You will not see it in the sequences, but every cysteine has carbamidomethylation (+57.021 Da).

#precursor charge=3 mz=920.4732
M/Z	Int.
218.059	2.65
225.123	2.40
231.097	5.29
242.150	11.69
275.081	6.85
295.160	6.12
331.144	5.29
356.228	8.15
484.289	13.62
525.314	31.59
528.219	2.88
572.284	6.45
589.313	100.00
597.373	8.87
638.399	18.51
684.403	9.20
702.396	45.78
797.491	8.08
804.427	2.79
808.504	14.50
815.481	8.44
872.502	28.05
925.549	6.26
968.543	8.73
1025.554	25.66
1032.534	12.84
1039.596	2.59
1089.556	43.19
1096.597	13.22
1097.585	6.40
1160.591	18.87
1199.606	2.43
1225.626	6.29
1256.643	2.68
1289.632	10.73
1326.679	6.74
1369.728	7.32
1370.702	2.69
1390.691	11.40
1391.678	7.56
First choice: IQK[GG]LSLQNCGLTEAGCGILPGM[Oxidation]LR
Match confidence: near certain, 99%
Modified residues: a diglycine remnant of ubiquitin on K3 and oxidation on M22 | Theoretical neutral mass: 2758.3928 Da | Share of listed intensity explained: 93% | Cleavages seen: 17 of 23 | Organism: Mus musculus
Marked peaks: 589.313 [y5] | 295.160 [y5++] | 702.396 [y6] | 815.481 [y7] | 872.502 [y8] | 1032.534 [y9] | 1089.556 [y10] | 1160.591 [y11] | 1289.632 [y12] | 1390.691 [y13] | 242.150 [b2] | 484.289 [b3] | 597.373 [b4] | 684.403 [b5] | 797.491 [b6] | 925.549 [b7] | 1039.596 [b8] | 1256.643 [b10] | 1369.728 [b11] | 525.314 [y5-CH4SO] | 572.284 [y5-NH3] | 638.399 [y6-CH4SO] | 808.504 [y8-CH4SO] | 1025.554 [y10-CH4SO] | 1096.597 [y11-CH4SO] | 1326.679 [y13-CH4SO] | 225.123 [b2-NH3] | 218.059 [internal CG] | 231.097 [internal TE] | 275.081 [internal NC] | 331.144 [internal CGL] | 356.228 [internal K[GG]L]

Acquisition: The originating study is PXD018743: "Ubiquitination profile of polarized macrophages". The sample analysed here came from Mus musculus. Experimental condition: material: macrophages; treatment: vehicle (PBS); extract: K-ε-GG ubiquitin remnant peptide enrichment. The digestion used trypsin. Recorded with HCD fragmentation (instrument: Q Exactive).